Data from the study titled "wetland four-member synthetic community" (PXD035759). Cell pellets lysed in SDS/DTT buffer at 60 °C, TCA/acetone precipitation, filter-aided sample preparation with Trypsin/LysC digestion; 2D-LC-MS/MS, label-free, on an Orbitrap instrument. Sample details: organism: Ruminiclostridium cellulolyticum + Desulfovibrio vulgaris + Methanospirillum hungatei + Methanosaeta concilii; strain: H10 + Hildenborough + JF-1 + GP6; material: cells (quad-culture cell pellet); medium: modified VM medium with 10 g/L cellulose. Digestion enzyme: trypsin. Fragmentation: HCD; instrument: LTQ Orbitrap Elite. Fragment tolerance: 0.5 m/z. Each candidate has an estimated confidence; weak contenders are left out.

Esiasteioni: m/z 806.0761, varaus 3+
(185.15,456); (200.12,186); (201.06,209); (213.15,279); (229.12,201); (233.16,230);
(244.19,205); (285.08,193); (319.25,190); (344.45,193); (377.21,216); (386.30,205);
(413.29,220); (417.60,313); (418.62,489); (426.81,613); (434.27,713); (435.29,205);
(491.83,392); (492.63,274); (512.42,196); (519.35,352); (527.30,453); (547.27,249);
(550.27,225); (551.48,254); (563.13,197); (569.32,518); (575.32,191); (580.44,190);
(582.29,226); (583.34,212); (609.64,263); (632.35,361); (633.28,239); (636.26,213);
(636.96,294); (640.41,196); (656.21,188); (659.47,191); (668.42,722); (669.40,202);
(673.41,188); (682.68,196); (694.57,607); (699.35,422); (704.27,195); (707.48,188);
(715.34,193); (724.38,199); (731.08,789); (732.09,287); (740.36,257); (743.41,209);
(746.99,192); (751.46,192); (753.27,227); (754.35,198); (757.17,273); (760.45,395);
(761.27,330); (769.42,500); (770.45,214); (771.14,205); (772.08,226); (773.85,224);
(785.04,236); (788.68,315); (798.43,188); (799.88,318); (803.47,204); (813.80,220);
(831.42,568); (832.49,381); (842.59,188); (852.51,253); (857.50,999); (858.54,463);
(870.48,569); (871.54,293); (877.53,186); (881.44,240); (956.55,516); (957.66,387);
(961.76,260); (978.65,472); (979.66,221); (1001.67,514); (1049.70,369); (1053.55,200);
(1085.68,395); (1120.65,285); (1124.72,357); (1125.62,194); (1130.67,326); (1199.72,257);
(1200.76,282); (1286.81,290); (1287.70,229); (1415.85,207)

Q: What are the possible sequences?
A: NRLNAVTTMESNEVYFISTVK
Reliability: high, 99%
Other possibilities: none

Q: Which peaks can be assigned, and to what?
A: y7 (857.50) | b13++ (731.08) | b6 (668.42) | y4 (434.27) | y6 (694.57) | b8 (870.48) | b5 (569.32) | y8 (956.55) | b9 (1001.67) | b7 (769.42) | y7 M+1 (858.54) | y9 (1085.68) | y8 M+1 (957.66) | b10 (1130.67) | b8 M+1 (871.54) | y11 (1286.81) | b11++ (609.64) | y10 (1199.72) | b8-H2O (852.51) | y5 (547.27) | y11 M+1 (1287.70) | y13++ (773.85) | b7 M+1 (770.45) | y12 (1415.85) | y4 M+1 (435.29) | b6 M+1 (669.40) | a6 (640.41) | b7-H2O (751.46)

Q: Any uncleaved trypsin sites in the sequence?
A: Yes, 1; the enzyme did not cut after R2.

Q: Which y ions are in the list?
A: y4, y5, y6, y7, y8, y9, y10, y11, y12 and y13.

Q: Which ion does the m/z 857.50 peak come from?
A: That's y7 at m/z 857.50, in other words the last 7 residues (YFISTVK), charge 1+.